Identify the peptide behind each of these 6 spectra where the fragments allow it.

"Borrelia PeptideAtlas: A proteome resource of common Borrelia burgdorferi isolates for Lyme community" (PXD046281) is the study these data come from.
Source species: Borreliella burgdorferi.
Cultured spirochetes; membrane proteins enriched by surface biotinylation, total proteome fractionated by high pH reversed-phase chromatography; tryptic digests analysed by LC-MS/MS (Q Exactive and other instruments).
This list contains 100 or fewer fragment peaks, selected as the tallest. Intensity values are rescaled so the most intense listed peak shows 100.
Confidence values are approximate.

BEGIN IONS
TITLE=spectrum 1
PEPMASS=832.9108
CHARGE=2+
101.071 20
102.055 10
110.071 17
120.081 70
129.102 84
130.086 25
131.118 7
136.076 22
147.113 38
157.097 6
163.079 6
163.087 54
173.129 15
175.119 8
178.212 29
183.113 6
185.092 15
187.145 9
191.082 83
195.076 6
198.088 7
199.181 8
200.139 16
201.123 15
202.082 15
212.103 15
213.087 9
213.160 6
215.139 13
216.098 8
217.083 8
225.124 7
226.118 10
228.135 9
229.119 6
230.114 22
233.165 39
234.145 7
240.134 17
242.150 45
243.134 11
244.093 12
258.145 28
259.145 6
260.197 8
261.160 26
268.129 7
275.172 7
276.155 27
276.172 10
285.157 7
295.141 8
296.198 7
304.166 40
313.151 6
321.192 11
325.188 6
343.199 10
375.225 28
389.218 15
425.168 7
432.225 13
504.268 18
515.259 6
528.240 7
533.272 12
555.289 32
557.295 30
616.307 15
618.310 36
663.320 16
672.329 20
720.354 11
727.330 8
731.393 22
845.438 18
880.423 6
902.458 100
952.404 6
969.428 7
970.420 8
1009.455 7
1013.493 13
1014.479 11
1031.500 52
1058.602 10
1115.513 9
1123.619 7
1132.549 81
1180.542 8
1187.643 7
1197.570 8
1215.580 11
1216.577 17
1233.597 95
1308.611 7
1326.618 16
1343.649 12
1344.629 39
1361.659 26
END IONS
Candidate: [Acetyl]-FIQTTEGNLNEVEK at M+1 [probable]
PTMs: acetylation on the N-terminus; Theoretical neutral mass: 1662.8101 Da; Residues whose order the peaks leave open: F1-I2
What each peak is:
mz,ion
147.113,y1
276.155,y2
375.225,y3
504.268,y4
618.310,y5
731.393,y6
845.438,y7
902.458,y8
1031.500,y9
1132.549,y10
1233.597,y11
1361.659,y12
129.102,y1-H2O
130.086,y1-NH3
258.145,y2-H2O
1013.493,y9-H2O
1014.479,y9-NH3
1115.513,y10-NH3
1215.580,y11-H2O
1216.577,y11-NH3
1343.649,y12-H2O
1344.629,y12-NH3
672.329,y12-H2O^2
285.157,b2-H2O
275.172,a2
200.139,internal NL-CO
201.123,internal EV-CO
212.103,internal QT-H2O
216.098,internal NE-CO
228.135,internal NL
229.119,internal EV
230.114,internal QT
242.150,internal IQ
244.093,internal NE
325.188,internal IQT-H2O
343.199,internal IQT
101.071,imm Q
102.055,imm E
120.081,imm F
259.145,y2-H2O+i

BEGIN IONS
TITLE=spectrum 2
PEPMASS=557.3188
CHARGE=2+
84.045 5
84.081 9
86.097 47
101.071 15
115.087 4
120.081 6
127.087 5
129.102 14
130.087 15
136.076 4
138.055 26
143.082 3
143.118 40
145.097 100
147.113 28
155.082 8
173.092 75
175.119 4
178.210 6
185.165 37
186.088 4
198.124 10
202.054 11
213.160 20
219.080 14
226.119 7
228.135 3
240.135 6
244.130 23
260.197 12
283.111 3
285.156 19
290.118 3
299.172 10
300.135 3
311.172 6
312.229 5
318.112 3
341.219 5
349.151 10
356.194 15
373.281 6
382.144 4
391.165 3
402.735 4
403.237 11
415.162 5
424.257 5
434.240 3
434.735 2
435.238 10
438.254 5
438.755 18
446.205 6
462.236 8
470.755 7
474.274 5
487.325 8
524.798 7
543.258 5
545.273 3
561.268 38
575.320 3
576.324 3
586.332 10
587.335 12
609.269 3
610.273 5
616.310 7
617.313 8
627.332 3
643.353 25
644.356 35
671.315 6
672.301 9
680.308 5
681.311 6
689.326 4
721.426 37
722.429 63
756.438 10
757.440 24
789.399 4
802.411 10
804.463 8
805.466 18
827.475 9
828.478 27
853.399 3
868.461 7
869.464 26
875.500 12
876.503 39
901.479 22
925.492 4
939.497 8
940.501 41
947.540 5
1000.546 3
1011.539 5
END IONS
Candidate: no reliable match

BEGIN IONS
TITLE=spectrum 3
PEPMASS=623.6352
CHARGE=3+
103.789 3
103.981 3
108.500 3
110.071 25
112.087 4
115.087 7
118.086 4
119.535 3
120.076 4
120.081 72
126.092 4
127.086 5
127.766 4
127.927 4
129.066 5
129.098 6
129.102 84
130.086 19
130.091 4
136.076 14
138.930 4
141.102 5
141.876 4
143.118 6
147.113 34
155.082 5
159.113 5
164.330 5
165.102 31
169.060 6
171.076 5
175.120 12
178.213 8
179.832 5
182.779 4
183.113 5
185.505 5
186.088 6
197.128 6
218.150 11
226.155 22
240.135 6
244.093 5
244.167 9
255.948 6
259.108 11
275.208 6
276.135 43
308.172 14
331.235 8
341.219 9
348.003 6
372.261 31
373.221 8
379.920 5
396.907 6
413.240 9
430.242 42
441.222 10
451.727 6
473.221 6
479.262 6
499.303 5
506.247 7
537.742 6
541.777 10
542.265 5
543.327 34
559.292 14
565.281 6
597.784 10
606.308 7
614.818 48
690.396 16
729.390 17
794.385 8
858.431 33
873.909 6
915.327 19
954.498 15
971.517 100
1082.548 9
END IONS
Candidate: none found

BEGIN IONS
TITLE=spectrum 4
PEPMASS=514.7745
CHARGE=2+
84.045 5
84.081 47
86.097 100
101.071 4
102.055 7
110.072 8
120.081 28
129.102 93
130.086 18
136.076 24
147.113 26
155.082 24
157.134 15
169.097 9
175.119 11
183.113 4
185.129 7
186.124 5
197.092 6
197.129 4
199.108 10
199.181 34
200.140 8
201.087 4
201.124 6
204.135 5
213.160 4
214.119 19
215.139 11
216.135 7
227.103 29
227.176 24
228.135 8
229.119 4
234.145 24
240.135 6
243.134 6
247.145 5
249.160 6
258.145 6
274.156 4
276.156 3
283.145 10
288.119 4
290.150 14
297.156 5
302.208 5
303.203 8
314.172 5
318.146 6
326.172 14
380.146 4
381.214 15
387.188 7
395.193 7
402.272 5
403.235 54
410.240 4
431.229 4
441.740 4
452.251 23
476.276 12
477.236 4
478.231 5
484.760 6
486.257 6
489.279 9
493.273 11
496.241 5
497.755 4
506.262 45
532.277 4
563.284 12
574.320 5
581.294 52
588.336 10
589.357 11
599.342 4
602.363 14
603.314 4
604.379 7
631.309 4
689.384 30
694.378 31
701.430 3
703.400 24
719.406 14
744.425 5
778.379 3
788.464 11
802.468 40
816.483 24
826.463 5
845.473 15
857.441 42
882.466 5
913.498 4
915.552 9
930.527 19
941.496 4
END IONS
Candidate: none found

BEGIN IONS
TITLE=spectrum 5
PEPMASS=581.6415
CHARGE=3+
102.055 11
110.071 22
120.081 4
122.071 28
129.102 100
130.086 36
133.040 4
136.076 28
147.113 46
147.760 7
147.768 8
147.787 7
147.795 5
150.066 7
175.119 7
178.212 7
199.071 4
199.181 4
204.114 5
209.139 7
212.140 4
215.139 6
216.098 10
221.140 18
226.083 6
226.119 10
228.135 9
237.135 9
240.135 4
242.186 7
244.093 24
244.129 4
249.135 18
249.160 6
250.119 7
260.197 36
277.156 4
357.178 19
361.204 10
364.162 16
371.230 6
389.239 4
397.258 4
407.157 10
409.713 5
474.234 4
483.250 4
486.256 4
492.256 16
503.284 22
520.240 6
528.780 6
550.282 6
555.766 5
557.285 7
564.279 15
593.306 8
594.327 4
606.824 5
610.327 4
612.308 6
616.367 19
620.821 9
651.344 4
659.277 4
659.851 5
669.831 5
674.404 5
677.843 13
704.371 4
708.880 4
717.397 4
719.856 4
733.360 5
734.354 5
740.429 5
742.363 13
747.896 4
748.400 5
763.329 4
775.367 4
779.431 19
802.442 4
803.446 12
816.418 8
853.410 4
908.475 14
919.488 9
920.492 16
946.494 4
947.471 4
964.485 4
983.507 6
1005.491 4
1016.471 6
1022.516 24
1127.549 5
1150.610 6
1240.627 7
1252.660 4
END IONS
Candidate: not identified

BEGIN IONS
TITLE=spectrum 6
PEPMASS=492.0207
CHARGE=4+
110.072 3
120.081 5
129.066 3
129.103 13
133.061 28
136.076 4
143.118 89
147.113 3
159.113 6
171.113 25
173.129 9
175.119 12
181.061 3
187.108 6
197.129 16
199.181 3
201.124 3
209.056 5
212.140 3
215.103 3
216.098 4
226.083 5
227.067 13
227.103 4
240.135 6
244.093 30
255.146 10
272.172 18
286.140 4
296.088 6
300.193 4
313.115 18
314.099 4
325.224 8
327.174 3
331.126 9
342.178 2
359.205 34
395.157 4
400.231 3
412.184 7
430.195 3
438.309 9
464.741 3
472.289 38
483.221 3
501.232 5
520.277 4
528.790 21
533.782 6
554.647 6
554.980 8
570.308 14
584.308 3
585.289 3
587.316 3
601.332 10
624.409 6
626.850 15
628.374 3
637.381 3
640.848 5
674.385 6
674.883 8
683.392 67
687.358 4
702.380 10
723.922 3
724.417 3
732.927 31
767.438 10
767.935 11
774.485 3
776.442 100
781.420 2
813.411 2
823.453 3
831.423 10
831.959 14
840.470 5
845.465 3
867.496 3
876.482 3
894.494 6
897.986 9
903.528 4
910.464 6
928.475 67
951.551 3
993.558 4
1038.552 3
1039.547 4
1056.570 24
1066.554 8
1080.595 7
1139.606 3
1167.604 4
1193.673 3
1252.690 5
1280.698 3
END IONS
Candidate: unidentified